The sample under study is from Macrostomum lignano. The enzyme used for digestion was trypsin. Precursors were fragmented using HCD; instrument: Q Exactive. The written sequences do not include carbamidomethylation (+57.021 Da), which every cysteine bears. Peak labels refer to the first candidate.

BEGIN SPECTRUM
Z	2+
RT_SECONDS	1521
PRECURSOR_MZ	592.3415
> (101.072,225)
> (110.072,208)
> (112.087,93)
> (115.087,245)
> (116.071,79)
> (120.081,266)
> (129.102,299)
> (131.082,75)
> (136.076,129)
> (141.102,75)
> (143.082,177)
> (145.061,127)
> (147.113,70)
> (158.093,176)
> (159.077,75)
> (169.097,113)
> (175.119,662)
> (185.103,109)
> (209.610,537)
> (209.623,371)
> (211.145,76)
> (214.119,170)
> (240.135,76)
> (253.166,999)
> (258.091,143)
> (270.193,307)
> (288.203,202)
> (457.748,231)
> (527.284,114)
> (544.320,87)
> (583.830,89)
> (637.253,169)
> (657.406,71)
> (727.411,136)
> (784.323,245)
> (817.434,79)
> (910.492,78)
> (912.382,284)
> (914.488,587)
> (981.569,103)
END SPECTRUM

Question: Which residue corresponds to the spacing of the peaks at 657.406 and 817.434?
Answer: Difference 160.028, in line with cysteine (C) with carbamidomethylation (residue mass 160.031).

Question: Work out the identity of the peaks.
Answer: y1 = 175.119, y5 = 544.320, y6 = 657.406, y7 = 817.434, y8 = 914.488, y8 2+ = 457.748, b2 = 270.193, b8 = 910.492, y1-NH3 = 158.093, b2-NH3 = 253.166, prec-NH3 2+ = 583.830, internal VN = 214.119, internal PC = 258.091, imm R-NH3 = 112.087

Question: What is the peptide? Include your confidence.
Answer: {"LRPCIVNGVR": 0.99}

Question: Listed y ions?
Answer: y1, y5, y6, y7 and y8.